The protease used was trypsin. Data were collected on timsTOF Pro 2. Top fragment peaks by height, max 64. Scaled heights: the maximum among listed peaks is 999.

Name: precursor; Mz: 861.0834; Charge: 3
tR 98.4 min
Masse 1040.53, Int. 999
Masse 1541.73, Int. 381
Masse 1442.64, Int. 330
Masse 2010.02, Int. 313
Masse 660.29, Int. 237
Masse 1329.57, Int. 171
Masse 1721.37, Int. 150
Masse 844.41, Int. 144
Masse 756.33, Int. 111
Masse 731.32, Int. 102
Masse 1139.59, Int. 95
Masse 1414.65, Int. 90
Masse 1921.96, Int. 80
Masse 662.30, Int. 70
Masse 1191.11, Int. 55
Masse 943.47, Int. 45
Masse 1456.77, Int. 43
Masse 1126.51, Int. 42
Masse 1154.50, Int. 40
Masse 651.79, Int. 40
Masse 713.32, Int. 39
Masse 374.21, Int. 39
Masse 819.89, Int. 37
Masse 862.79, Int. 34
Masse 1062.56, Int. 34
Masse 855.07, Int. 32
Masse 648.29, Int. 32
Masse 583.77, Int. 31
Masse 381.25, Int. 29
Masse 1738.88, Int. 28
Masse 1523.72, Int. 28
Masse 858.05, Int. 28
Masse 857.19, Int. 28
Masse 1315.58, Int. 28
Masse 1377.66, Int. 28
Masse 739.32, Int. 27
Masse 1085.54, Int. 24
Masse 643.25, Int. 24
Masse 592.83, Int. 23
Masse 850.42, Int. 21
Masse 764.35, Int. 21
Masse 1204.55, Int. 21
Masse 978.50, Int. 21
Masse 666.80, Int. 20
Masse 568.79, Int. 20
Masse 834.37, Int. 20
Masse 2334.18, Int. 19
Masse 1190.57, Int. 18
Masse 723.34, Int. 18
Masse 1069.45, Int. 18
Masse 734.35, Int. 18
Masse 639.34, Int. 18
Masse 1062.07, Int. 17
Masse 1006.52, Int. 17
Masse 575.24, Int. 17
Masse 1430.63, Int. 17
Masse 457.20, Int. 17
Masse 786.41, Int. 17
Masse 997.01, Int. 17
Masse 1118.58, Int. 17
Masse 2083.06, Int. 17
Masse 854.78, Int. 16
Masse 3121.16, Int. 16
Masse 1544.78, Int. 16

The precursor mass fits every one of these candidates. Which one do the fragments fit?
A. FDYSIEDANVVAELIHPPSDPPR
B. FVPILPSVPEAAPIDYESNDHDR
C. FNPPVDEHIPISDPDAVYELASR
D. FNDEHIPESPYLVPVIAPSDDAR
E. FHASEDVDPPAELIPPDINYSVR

(D)
Ion matches (b and y): 2 for A, 0 for B, 0 for C, 15 for D and 3 for E.

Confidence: near certain
Fragment ions:
internal-PVIA 381.25
b10-NH3 2+ 575.24
b10 2+ 583.77
b5 643.25
y6 660.29
y7-H2O 713.32
y7 731.32
b6-NH3 739.32
b6 756.33
b14 2+ 819.89
y8 844.41
parent-H2O 3+ 855.07
y9 943.47
y10 1040.53
b9 1069.45
y11 1139.59
b11 1329.57
a12 1414.65
b12 1442.64
b13-H2O 1523.72
b13 1541.73
b17 1921.96